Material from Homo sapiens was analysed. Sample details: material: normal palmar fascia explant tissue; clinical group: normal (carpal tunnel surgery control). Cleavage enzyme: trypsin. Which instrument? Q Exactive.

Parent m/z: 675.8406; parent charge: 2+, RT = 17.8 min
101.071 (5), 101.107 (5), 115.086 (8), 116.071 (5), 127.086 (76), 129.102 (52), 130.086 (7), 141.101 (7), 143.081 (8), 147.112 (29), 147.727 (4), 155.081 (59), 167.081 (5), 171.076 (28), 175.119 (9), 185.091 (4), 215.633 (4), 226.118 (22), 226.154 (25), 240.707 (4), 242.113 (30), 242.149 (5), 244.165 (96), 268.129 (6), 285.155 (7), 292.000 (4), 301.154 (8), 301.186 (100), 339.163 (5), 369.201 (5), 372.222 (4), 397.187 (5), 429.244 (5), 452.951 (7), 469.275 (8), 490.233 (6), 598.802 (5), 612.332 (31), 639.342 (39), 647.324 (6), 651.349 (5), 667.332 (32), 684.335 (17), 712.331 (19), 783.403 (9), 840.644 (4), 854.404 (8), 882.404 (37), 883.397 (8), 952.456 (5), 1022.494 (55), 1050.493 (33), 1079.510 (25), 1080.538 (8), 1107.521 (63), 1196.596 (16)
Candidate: GPAGERGSP(ox)GPAGPK 75%
Ion assignments:
- immonium K, 101.107
- a2, 127.086
- y1-H2O, 129.102
- y1-NH3, 130.086
- int(P(ox)G-CO), 143.081
- y1, 147.112
- b2, 155.081
- int(P(ox)G), 171.076
- b3, 226.118
- y2-H2O, 226.154
- y2, 244.165
- int(P(ox)GP), 268.129
- y3, 301.186
- int(P(ox)GPA), 339.163
- y4, 372.222
- y5, 469.275
- b11 2+, 490.233
- y13 2+, 598.802
- y7, 639.342
- y14 2+, 647.324
- precursor-NH3 2+, 667.332
- a8, 684.335
- b8, 712.331
- y9, 783.403
- a10, 854.404
- b10, 882.404
- a12, 1022.494
- b12, 1050.493
- b13, 1107.521
- y13, 1196.596